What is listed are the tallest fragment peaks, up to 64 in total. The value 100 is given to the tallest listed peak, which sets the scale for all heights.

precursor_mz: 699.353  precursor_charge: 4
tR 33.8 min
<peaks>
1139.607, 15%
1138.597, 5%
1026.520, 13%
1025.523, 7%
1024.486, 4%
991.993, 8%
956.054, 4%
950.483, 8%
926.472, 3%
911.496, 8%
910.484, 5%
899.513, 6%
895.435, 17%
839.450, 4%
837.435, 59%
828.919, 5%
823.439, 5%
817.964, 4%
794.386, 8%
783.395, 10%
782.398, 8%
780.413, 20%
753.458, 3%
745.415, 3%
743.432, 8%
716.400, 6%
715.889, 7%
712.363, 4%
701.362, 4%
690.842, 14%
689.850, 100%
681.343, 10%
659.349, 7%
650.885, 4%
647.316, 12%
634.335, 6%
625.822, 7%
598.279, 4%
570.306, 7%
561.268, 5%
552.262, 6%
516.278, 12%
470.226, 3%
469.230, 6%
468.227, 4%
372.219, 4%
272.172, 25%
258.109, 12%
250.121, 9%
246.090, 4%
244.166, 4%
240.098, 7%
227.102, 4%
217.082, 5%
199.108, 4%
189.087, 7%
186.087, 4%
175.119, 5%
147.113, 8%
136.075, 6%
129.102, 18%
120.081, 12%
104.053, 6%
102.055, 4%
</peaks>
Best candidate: GFSRQETERLLLENPETFMGQSPK
ID confidence: 0.90
Modified residues: none
Chemical formula: C121H192N34O40S
Calculated monoisotopic mass: 2793.3756 Da
Matched intensity: 37%
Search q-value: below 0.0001
Protein: TatD-related deoxyribonuclease (Amuc_0988, B2UQT2)
Location: 241-264
Residues the ladder does not order: G1-L11, G20-S22
What each peak is:
102.055,Imm-E
104.053,Imm-M
120.081,Imm-F
129.102,y1-H2O+
147.113,y1+
244.166,y2+
516.278,y5+
552.262,y10-H2O++
561.268,y10++
647.316,y6+
659.349,b11++
715.889,b12++
780.413,b13++
794.386,y7+
828.919,b14-NH3++
837.435,b14++
895.435,y8+
950.483,b16++
991.993,b17-H2O++
1024.486,y9+

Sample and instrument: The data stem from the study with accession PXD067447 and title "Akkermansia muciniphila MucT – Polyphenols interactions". The biological material was derived from Akkermansia muciniphila ATCC BAA-835. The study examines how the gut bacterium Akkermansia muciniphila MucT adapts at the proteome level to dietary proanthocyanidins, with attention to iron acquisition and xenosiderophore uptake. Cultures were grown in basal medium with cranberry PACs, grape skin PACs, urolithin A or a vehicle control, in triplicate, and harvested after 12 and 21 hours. Sample details: strain: MucT (ATCC BAA-835); material: cells; medium: basal medium; treatment: vehicle control; time: 21 h. Proteolysis: trypsin. Instrument: Orbitrap Exploris 480; fragmentation: HCD.